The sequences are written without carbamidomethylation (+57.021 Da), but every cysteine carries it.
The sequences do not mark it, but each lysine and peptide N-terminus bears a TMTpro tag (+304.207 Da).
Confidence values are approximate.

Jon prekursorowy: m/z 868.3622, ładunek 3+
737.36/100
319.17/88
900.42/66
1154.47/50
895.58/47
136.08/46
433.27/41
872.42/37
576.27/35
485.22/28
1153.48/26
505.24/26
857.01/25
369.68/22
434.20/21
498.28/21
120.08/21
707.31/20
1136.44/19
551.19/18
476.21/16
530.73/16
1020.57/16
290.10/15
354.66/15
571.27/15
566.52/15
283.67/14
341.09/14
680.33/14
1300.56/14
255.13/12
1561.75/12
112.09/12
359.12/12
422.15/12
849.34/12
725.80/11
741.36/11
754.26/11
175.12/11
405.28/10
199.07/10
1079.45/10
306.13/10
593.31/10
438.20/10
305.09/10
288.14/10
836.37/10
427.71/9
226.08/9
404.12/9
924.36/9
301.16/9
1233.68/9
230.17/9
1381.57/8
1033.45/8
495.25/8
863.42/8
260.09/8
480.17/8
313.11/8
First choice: QCSGYCENFGTCQMAADGSR (prob. 0.99)
Mods: only the fixed ones; Elemental formula: C97[13C]7H160N30[15N]2O38S4; Matched intensity: 52%; Bond coverage: 12 of 19; Organism: Homo sapiens; Precursor neutral mass: 2602.065 Da; Order not shown by the fragments: C6-F9, G10-Q13, G18-S19
Fragment annotation:
737.36,b4
319.17,y3
900.42,b5
136.08,immonium Y
433.27,b1
872.42,a5
576.27,y6
1153.48,y11
505.24,y5
434.20,y4
120.08,immonium F
707.31,y7
1136.44,y11-NH3
551.19,internal CENF
680.33,b3
112.09,immonium R-NH3
175.12,y1
405.28,a1
593.31,b2
305.09,internal CSG
404.12,internal CEN
301.16,y3-H2O

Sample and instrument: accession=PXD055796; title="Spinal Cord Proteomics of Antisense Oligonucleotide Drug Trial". Sample: Homo sapiens. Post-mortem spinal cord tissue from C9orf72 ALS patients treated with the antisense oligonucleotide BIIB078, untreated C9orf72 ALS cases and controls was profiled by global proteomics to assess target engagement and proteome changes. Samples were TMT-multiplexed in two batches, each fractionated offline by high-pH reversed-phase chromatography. Recorded for this sample: run type: fraction series; material: spinal cord tissue; extract: high-pH reversed-phase peptide fraction; fraction: 49. Proteolytic enzyme: trypsin. Instrument used: Orbitrap Astral. Fragmentation used: HCD.